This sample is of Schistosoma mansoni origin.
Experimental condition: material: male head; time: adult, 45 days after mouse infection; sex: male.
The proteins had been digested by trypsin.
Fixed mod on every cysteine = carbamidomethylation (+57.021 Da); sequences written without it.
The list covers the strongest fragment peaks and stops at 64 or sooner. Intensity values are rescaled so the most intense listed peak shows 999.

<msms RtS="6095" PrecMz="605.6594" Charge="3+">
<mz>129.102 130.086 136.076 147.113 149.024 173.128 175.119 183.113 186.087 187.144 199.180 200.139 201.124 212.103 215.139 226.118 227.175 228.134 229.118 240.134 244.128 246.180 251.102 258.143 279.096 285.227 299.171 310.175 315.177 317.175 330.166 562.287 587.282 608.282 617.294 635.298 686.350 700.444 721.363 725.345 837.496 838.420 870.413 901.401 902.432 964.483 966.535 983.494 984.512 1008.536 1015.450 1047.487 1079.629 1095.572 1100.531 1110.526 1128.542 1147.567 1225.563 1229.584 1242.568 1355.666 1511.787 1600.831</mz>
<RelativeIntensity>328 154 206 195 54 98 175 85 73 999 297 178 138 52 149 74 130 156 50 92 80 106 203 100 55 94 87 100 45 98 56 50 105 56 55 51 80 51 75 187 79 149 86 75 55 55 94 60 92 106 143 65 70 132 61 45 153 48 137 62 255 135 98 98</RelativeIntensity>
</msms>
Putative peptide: TLDYDKLEHNLNIVK
ID confidence: 99%
Elemental formula: C81H131N21O26 | Precursor error: -0.6 ppm | Matched intensity: 34% | Organism: Schistosoma mansoni
Annotated peaks:
mz,ion
147.113,y1
246.180,y2
700.444,y6
837.496,y7
966.535,y8
1079.629,y9
1600.831,y13
215.139,b2
330.166,b3
1229.584,b10
129.102,y1-H2O
130.086,y1-NH3
187.144,a2
136.076,immonium Y